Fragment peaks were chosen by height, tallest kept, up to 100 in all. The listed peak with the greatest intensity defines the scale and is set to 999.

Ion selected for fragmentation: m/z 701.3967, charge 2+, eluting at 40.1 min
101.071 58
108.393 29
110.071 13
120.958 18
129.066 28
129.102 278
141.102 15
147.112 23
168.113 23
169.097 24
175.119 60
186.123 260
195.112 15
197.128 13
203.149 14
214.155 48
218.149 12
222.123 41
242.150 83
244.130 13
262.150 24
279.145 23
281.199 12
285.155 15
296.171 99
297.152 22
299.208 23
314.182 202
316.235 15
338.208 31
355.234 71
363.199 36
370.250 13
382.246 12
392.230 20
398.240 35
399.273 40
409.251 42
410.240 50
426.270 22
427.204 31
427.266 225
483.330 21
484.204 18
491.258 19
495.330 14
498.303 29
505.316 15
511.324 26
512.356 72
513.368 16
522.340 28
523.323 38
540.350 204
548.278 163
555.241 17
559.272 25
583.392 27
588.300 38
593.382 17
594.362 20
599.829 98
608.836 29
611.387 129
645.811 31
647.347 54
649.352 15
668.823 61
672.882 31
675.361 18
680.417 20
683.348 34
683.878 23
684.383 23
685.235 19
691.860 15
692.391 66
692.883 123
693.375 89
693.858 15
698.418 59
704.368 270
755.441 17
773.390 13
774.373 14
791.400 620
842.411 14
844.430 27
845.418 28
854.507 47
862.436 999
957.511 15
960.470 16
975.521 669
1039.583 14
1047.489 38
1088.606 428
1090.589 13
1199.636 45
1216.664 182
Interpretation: GKQLLASGVGQTSR
Confidence in the match: near certain
Elemental formula: C58H104N20O20 | Calculated monoisotopic mass: 1400.7736 Da | Explained intensity: 82% | Backbone bonds with an ion: 13 of 13 | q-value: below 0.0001 | Neutral mass: 1400.779 Da
Fragment assignments: 862.436 -> y9 | 975.521 -> y10 | 791.400 -> y8 | 1088.606 -> y11 | 704.368 -> y7 | 186.123 -> b2 | 427.266 -> b4 | 540.350 -> b5 | 314.182 -> b3 | 1216.664 -> y12 | 548.278 -> y5 | 611.387 -> b6 | 692.883 -> parent-17^2 | 296.171 -> b3-18 | 599.829 -> y12-18^2 | 242.150 -> internal-QL | 512.356 -> a5 | 355.234 -> internal-QLL | 692.391 -> parent-18^2 | 175.119 -> y1 | 698.418 -> b7 | 101.071 -> Q immonium | 647.347 -> y6 | 410.240 -> b4-17 | 214.155 -> internal-QL-28 | 854.507 -> b9 | 1199.636 -> y12-17 | 409.251 -> b4-18 | 399.273 -> a4 | 523.323 -> b5-17 | 363.199 -> y3 | 672.882 -> y13^2 | 608.836 -> y12^2 | 845.418 -> y9-17 | 522.340 -> b5-18 | 583.392 -> a6 | 844.430 -> y9-18 | 169.097 -> b2-17 | 262.150 -> y2 | 168.113 -> b2-18 | 297.152 -> b3-17 | 426.270 -> internal-QLLA | 483.330 -> internal-KQLL | 594.362 -> b6-17 | 491.258 -> y4 | 755.441 -> b8 | 593.382 -> b6-18 | 285.155 -> internal-VGQ | 957.511 -> y10-18 | 1039.583 -> b11 | 774.373 -> y8-17 | 773.390 -> y8-18 | 244.130 -> internal-SGV

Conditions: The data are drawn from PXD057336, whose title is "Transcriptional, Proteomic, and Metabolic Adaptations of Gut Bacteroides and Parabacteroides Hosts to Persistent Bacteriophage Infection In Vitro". Proteolytic enzyme: trypsin. Acquired on Orbitrap Exploris 480 with HCD.